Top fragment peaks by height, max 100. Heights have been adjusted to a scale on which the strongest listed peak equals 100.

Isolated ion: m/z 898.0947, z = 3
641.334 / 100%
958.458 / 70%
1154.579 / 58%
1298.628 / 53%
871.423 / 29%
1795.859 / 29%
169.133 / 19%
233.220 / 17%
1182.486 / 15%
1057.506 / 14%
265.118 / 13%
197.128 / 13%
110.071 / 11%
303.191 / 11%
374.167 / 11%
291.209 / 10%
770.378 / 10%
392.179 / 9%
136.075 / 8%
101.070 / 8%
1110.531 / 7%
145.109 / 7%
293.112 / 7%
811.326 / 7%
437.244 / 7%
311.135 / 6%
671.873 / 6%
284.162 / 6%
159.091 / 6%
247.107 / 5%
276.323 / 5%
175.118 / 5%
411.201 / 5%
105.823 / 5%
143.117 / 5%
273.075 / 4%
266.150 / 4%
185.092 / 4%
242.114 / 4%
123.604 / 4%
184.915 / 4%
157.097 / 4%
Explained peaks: 175.12 = y1, 641.33 = y6, 770.38 = y7, 871.42 = y8, 958.46 = y9, 1154.58 = y11, 1298.63 = y13, 293.11 = b2, 392.18 = b3, 1182.49 = b11, 374.17 = b3-H2O, 265.12 = a2, 157.10 = internal-GV, 169.13 = internal-PV-CO, 185.09 = internal-SP, 197.13 = internal-PV, 242.11 = internal-GSP, 266.15 = internal-SPV-H2O, 284.16 = internal-SPV, 101.07 = immonium Q, 136.08 = immonium Y
Best match: EYVAQQTC[Methylthio]GVGIVGSPVSTEPGNTPR
Probability: 0.90
PTMs: methylthio (MMTS) blocking on C8
Calculated mass: 2691.2633 Da
Explained intensity: 72%
Bond coverage: 10 of 25
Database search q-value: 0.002
Measured neutral mass: 2691.262 Da
Residues the ladder does not order: E1-Y2, A4-G11, I12-V13, G14-S15, P16-V17, P21-P25

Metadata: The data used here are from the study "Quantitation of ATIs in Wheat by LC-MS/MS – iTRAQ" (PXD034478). The study covers Triticum aestivum and Triticum turgidum subsp. durum. Experimental condition: material: wholemeal flour (grain); extract: total extractable protein (50% 1-propanol, Tris-HCl, DTT), tryptic peptides; itraq mix: control cultivar (114, 116) and ATI-silenced line (115, 117). Digestion protease: trypsin. Acquired on Q Exactive HF.